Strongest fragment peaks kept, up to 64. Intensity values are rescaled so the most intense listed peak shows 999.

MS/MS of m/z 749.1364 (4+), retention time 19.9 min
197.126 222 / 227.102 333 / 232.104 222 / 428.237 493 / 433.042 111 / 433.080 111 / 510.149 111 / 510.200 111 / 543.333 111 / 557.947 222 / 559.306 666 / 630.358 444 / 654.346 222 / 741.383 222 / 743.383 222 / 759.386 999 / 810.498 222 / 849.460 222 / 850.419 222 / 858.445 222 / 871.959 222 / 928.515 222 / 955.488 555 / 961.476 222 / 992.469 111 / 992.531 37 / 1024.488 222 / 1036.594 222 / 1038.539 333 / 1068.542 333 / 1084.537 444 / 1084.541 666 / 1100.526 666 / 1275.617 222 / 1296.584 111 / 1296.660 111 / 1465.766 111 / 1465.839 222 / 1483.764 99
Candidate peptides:
#1 DVTEPVKDSEPVSVKAEVPEVEAPVSEK | 90%
Molecular formula: C130H213N31O49 | Monoisotopic mass: 2992.5128 Da | Error: +1.2 ppm | Backbone bonds with an ion: 7 of 27 | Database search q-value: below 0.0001 | Precursor neutral mass: 2992.516 Da
What each peak is:
197.126 222 = internal PV / 227.102 333 = internal EP / 232.104 222 = none / 428.237 493 = none / 433.042 111 = none / 433.080 111 = none / 510.149 111 = none / 510.200 111 = none / 543.333 111 = none / 557.947 222 = none / 559.306 666 = y(5) / 630.358 444 = y(6) / 654.346 222 = none / 741.383 222 = y(7)-H2O / 743.383 222 = none / 759.386 999 = y(7) / 810.498 222 = none / 849.460 222 = y(16)++ / 850.419 222 = none / 858.445 222 = y(8) / 871.959 222 = none / 928.515 222 = none / 955.488 555 = b(18)++ / 961.476 222 = none / 992.469 111 = none / 992.531 37 = none / 1024.488 222 = none / 1036.594 222 = none / 1038.539 333 = none / 1068.542 333 = b(20)++ / 1084.537 444 = none / 1084.541 666 = y(10) / 1100.526 666 = b(10) / 1275.617 222 = none / 1296.584 111 = none / 1296.660 111 = none / 1465.766 111 = none / 1465.839 222 = none / 1483.764 99 = none

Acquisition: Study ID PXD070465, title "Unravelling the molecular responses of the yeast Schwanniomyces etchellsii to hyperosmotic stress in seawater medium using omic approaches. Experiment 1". Sample details: organism: Schwanniomyces etchellsii; strain: CECT 11406; material: yeast cells. The protease used was trypsin. Which instrument? TripleTOF 6600+.